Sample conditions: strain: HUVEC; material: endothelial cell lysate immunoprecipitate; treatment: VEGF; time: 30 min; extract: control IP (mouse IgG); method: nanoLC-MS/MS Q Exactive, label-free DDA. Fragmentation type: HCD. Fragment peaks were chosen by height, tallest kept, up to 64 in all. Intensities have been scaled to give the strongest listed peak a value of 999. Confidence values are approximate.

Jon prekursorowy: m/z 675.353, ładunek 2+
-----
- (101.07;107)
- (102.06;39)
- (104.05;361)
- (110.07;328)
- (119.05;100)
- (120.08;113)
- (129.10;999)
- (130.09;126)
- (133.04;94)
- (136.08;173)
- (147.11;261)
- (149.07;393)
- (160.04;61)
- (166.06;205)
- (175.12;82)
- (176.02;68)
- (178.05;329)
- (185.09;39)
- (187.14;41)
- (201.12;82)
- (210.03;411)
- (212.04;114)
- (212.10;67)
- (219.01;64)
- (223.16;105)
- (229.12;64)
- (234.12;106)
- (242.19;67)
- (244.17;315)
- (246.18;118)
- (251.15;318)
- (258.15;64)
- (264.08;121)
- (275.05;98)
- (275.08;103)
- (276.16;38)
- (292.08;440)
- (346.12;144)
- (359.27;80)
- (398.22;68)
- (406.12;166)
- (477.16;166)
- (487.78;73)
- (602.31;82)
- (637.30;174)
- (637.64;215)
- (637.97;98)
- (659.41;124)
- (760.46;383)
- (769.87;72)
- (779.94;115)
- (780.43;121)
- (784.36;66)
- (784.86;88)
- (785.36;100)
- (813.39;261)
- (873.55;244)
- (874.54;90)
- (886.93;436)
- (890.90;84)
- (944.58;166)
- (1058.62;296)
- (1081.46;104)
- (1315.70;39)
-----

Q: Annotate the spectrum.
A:
101.07 → Imm-Q
104.05 → Imm-M
129.10 → y1-H2O
130.09 → y1-NH3
133.04 → Imm-C(cam)
147.11 → y1
246.18 → y2
264.08 → a2
292.08 → b2
346.12 → C[+57.0215]NA internal
359.27 → y3
406.12 → b3
477.16 → b4
659.41 → y6
760.46 → y7
873.55 → y8
944.58 → y9
1058.62 → y10

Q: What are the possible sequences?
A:
- MC[+57.0215]NALTTAQIVK 99%

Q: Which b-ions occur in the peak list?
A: b2, b3 and b4.

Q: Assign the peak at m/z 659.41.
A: m/z 659.41 = y6; the last 6 residues (TAQIVK), charge 1+.

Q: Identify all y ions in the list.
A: y1, y2, y3, y6, y7, y8, y9 and y10.

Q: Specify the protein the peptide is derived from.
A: Unconventional myosin-Va (MYO5A, Q9Y4I1), residues 1770 to 1781.